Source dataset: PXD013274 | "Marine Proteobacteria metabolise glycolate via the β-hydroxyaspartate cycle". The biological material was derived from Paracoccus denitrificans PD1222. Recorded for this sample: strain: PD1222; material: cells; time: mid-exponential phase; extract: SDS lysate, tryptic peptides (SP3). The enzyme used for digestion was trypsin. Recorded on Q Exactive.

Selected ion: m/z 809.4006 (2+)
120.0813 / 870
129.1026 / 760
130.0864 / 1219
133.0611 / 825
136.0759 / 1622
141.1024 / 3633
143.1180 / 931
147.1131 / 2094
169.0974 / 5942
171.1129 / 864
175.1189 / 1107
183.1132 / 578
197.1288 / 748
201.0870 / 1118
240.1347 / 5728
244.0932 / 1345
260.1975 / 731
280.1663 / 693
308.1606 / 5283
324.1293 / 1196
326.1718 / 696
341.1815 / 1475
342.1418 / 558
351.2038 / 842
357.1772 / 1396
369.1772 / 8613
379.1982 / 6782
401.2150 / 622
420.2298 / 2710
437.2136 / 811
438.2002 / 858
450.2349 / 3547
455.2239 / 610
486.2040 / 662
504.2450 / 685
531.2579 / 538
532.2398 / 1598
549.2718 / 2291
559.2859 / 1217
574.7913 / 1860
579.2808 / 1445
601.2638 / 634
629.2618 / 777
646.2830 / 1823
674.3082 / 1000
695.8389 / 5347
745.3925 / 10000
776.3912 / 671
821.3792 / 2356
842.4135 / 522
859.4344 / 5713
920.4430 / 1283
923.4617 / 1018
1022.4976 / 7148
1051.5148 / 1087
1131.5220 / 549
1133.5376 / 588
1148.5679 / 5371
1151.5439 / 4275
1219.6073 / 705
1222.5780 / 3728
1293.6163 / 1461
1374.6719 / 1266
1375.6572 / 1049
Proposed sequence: QVPAAEYNPVEC[+57.0215]IK - 0.99
Modifications: carbamidomethylation on C12; Molecular formula: C71H112N18O23S; Theoretical neutral mass: 1616.7868 Da; Precursor error: -0.1 ppm; Matched intensity: 73%; Cleavages seen: 11 of 13; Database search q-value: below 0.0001; Organism: Paracoccus denitrificans; Observed mass: 1616.787 Da; Order taken from the database: Q1-V2, P9-V10
Fragment annotation:
120.0813 / 870 <n/a>
129.1026 / 760 <y1-H2O>
130.0864 / 1219 <y1-NH3>
133.0611 / 825 <n/a>
136.0759 / 1622 <imm. Y>
141.1024 / 3633 <internal PA-CO>
143.1180 / 931 <n/a>
147.1131 / 2094 <y1>
169.0974 / 5942 <internal PA>
171.1129 / 864 <n/a>
175.1189 / 1107 <n/a>
183.1132 / 578 <n/a>
197.1288 / 748 <internal VP>
201.0870 / 1118 <internal AE>
240.1347 / 5728 <internal PAA>
244.0932 / 1345 <n/a>
260.1975 / 731 <y2>
280.1663 / 693 <n/a>
308.1606 / 5283 <b3-NH3>
324.1293 / 1196 <n/a>
326.1718 / 696 <internal PVE>
341.1815 / 1475 <n/a>
342.1418 / 558 <n/a>
351.2038 / 842 <n/a>
357.1772 / 1396 <n/a>
369.1772 / 8613 <internal PAAE>
379.1982 / 6782 <b4-NH3>
401.2150 / 622 <n/a>
420.2298 / 2710 <y3>
437.2136 / 811 <n/a>
438.2002 / 858 <n/a>
450.2349 / 3547 <b5-NH3>
455.2239 / 610 <n/a>
486.2040 / 662 <internal PVEC[+57.0215]>
504.2450 / 685 <n/a>
531.2579 / 538 <y4-H2O>
532.2398 / 1598 <y4-NH3>
549.2718 / 2291 <y4>
559.2859 / 1217 <n/a>
574.7913 / 1860 <n/a>
579.2808 / 1445 <b6-NH3>
601.2638 / 634 <n/a>
629.2618 / 777 <n/a>
646.2830 / 1823 <internal PAAEYN>
674.3082 / 1000 <n/a>
695.8389 / 5347 <y12 2+>
745.3925 / 10000 <y6>
776.3912 / 671 <n/a>
821.3792 / 2356 <n/a>
842.4135 / 522 <y7-NH3>
859.4344 / 5713 <y7>
920.4430 / 1283 <n/a>
923.4617 / 1018 <n/a>
1022.4976 / 7148 <y8>
1051.5148 / 1087 <b10-H2O>
1131.5220 / 549 <n/a>
1133.5376 / 588 <y9-H2O>
1148.5679 / 5371 <n/a>
1151.5439 / 4275 <y9>
1219.6073 / 705 <n/a>
1222.5780 / 3728 <y10>
1293.6163 / 1461 <y11>
1374.6719 / 1266 <n/a>
1375.6572 / 1049 <n/a>
Likely co-fragmented peptide: GLLDAPGAFGENISTR, 2+, precursor 809.42. Ions: b2 171.1129, y1 175.1189, y7 776.3912, y8 923.4617, y11 1148.5679, y12 1219.6073